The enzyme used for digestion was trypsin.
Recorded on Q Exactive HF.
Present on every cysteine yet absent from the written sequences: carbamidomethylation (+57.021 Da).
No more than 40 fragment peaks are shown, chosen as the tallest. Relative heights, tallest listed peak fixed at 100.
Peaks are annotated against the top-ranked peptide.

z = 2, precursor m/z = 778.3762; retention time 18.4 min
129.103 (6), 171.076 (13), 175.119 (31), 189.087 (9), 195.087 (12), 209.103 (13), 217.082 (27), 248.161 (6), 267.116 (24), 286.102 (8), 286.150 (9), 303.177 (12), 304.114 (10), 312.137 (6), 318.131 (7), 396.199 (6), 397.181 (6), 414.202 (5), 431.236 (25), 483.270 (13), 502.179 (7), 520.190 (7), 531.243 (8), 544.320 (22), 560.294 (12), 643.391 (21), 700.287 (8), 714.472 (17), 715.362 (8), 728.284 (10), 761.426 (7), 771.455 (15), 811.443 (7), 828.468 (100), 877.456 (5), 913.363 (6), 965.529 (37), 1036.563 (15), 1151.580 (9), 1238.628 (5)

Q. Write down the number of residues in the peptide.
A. A total of 14 residues.

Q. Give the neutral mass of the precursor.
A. Taking the proton mass 1.00728 off the m/z and then multiplying by 2 gives 1554.738 Da.

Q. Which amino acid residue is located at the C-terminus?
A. R, arginine.

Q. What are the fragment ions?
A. 175.12: y1 +R | 303.18: y2 +Q | 431.24: y3 +Q | 544.32: y4 +I | 643.39: y5 +V | 771.46: y6 +Q | 828.47: y7 +G | 965.53: y8 +H | 483.27: y8++ | 1036.56: y9 +A | 1151.58: y10 +D | 1238.63: y11 +S | 217.08: b2 +TD | 318.13: b3 +T | 520.19: b5 +SD | 728.28: b7 +AH | 913.36: b9 +GQ | 286.15: y2-NH3 | 811.44: y7-NH3 | 502.18: b5-H2O | 189.09: a2 | 700.29: a7 | 195.09: HG internal | 209.10: AH internal | 286.10: DTS-H2O internal | 304.11: DTS internal

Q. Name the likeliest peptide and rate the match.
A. {"TDTSDAHGQVIQQR": 0.99}

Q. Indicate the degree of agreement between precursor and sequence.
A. The theoretical value, m/z 778.3766, yields a relative error of -0.5 ppm.

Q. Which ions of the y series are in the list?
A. y1, y2, y3, y4, y5, y6, y7, y8, y9, y10 and y11.

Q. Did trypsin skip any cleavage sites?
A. No site was missed.

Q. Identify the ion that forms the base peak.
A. Assignment for m/z 828.468: y7, i.e. the last 7 residues (GQVIQQR), charge 1+.